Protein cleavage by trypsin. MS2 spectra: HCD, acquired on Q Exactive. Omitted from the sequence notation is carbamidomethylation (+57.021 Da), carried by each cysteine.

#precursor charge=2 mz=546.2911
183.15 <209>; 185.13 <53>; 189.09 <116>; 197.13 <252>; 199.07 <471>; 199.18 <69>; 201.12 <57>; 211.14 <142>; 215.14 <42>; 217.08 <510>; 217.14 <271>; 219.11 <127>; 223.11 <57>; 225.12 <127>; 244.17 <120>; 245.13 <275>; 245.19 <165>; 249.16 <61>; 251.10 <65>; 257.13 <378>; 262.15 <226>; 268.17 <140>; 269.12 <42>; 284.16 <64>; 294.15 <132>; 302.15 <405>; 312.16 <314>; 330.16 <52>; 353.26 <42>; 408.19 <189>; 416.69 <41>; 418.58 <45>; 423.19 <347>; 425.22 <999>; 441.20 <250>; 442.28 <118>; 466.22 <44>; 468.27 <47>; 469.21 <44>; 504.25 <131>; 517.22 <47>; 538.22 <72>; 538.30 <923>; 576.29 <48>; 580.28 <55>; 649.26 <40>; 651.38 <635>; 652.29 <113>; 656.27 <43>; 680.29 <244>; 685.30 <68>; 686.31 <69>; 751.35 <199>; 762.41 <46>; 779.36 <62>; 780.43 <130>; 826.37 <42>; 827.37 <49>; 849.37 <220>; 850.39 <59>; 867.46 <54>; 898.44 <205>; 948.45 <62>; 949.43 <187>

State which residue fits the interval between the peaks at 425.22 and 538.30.
A difference of 113.08 is observed; it matches leucine or isoleucine (L/I), residue mass 113.08.

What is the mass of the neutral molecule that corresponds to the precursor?
Evaluating 2 × (m/z − 1.00728) gives 1090.568 Da.

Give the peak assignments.
y2 +SR at 262.15; y3 +Y at 425.22; y4 +I at 538.30; y5 +L at 651.38; y6 +E at 780.43; y7 +S at 867.46; b2 +[-17.0265]-QL at 225.12; b3 +S at 312.16; b4 +E at 441.20; y3-NH3 at 408.19; y6-H2O at 762.41; b3-H2O at 294.15; b4-H2O at 423.19; a2 at 197.13; a3 at 284.16; internal-SE-CO at 189.09; internal-SE-H2O at 199.07; internal-LS at 201.12; internal-SE at 217.08; internal-YS-CO at 223.11; internal-YS at 251.10; internal-LSE at 330.16

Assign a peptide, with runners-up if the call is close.
* [-17.0265]-QLSELIYSR (confidence 0.99)

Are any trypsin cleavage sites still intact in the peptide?
It has none.

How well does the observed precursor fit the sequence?
Theoretical m/z 546.2902; mass error +1.6 ppm.

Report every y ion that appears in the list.
y2, y3, y4, y5, y6 and y7.